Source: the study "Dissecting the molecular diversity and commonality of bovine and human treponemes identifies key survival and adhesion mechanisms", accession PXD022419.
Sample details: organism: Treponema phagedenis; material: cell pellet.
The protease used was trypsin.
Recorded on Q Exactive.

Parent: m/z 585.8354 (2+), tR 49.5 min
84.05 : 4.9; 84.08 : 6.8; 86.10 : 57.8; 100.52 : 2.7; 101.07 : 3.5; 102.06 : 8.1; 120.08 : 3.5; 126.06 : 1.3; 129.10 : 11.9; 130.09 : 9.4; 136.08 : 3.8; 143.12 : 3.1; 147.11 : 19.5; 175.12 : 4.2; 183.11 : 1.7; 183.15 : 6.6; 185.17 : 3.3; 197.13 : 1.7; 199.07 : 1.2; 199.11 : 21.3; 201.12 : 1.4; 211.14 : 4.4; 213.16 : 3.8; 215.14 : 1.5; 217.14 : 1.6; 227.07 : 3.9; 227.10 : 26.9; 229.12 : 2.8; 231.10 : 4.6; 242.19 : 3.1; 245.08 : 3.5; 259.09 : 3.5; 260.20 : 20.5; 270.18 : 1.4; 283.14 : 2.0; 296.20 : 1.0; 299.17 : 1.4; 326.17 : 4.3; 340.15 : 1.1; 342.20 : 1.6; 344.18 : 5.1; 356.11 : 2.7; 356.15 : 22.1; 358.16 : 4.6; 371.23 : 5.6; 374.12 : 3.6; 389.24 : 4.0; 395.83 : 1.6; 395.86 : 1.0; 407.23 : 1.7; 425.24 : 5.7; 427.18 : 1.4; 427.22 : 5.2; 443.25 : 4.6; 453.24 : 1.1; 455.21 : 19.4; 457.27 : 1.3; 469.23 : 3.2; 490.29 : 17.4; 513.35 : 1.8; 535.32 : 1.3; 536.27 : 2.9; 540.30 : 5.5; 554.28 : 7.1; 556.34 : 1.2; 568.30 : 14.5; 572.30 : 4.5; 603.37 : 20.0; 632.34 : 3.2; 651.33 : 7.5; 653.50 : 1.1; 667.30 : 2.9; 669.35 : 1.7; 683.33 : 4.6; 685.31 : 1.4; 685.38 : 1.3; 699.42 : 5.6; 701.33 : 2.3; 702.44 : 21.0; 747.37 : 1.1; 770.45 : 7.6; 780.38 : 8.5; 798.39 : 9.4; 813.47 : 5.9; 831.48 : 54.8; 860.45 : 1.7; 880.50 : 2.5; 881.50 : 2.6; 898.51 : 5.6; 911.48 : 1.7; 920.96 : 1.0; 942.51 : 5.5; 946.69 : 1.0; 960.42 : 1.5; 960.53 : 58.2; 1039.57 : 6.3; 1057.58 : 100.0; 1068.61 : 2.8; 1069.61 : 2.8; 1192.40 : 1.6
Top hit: IPEEVLTEIK (almost certain)
Mods: none; Precursor mass error: +1.6 ppm; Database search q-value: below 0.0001; From protein: Transcription termination/antitermination protein NusG (nusG, A0A0B7GX15); Location: 41-50; Neutral mass: 1169.656 Da; Stretches of unproven order: none
What each peak is:
147.11 y1
260.20 y2
389.24 y3
490.29 y4
603.37 y5
702.44 y6
831.48 y7
960.53 y8
1057.58 y9
211.14 b2
469.23 b4
568.30 b5
911.48 b8
129.10 y1-H2O
130.09 y1-NH3
242.19 y2-H2O
371.23 y3-H2O
813.47 y7-H2O
942.51 y8-H2O
1039.57 y9-H2O
183.15 a2
540.30 a5
185.17 internal VL-CO
197.13 internal LT-H2O
199.11 internal PE-CO
201.12 internal EV-CO
213.16 internal VL
215.14 internal LT
227.10 internal PE
229.12 internal EV
231.10 internal TE
259.09 internal EE
326.17 internal LTE-H2O
340.15 internal EEV-H2O
342.20 internal EVL
344.18 internal LTE
356.15 internal PEE
358.16 internal EEV
443.25 internal EVLT
455.21 internal PEEV
457.27 internal LTEI
669.35 internal PEEVLT
84.05 imm(E-H2O)
84.08 imm(K-NH3)
86.10 imm(L/I)
102.06 imm(E)
Probable second peptide in the scan: EDEVIVGLQADAPLKR (3+, m/z 584.99): y1 175.12, b2 245.08, b3 374.12, y4 513.35, y6 699.42, y7 770.45, y8 898.51, y10 1068.61